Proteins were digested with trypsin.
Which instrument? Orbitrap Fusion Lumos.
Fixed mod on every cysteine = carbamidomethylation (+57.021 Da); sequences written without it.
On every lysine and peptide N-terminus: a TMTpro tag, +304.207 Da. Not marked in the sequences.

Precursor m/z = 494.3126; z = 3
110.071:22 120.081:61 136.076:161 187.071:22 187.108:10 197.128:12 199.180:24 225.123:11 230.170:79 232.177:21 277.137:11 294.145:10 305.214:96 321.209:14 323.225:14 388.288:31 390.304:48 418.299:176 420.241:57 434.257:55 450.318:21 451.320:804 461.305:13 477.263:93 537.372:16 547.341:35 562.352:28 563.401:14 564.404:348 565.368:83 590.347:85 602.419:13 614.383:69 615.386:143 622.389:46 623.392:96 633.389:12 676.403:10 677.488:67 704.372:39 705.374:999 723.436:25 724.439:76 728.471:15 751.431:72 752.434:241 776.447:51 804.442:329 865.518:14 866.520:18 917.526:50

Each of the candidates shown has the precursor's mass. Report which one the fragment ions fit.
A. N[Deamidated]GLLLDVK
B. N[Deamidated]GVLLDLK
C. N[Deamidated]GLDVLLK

C
A count of matched b and y ions gives 4 for A, 5 for B and 9 for C.

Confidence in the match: confident, 99%
Fragment matches:
- 451.320: y1
- 564.404: y2
- 677.488: y3
- 420.241: b1
- 477.263: b2
- 590.347: b3
- 705.374: b4
- 804.442: b5
- 917.526: b6
- 562.352: a3
- 776.447: a5
- 305.214: whole tag